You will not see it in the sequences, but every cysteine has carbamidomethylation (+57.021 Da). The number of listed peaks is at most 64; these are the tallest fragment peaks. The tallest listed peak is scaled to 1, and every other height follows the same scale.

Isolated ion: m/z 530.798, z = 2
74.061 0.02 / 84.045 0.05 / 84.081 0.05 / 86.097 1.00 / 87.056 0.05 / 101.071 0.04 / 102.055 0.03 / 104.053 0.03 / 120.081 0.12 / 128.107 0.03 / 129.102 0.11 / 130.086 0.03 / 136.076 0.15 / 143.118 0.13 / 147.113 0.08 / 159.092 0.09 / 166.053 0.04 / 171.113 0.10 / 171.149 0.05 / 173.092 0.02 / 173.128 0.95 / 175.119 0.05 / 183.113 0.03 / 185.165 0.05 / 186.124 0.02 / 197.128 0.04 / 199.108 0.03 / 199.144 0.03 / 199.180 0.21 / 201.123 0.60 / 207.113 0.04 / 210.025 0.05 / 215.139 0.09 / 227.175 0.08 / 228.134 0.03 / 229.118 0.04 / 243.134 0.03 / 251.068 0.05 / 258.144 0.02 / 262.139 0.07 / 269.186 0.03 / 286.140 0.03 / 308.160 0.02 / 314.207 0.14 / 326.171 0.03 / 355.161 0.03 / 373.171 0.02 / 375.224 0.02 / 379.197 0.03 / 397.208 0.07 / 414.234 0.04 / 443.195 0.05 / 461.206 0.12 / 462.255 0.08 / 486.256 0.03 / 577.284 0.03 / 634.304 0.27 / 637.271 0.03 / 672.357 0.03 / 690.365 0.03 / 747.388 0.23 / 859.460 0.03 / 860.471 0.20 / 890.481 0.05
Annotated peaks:
147.113	y1
262.139	y2
375.224	y3
462.255	y4
577.284	y5
634.304	y6
747.388	y7
860.471	y8
201.123	b2
314.207	b3
129.102	y1-H2O
130.086	y1-NH3
183.113	b2-H2O
173.128	a2
143.118	int. IG-CO
171.113	int. IG
199.180	int. II-CO
227.175	int. II
229.118	int. LD
286.140	int. IGD
373.171	int. IGDS
84.081	imm(K-NH3)
86.097	imm(L/I)
Likeliest peptide: SIIIGDSLDK
P(correct): 0.99
Formula: C46H81N11O17
Monoisotopic mass: 1059.5812 Da
Share of listed intensity explained: 71%
Cleavages seen: 8 of 9

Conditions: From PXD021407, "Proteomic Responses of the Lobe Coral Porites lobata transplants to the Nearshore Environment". Sample organism: Porites lobata. Coral host S9 fraction in 6 M urea, centrifuged to remove zooxanthellae; reduced, alkylated, trypsin-digested; nanoLC C18 (5-35% acetonitrile, 90 min) on Q Exactive, top-20 DDA, triplicate injections, QC every 5th injection. The sample: material: coral fragment; extract: host S9 post-mitochondrial protein fraction, tryptic digest. Enzymatic digestion was performed using trypsin. The instrument was Q Exactive, and the fragmentation method was HCD.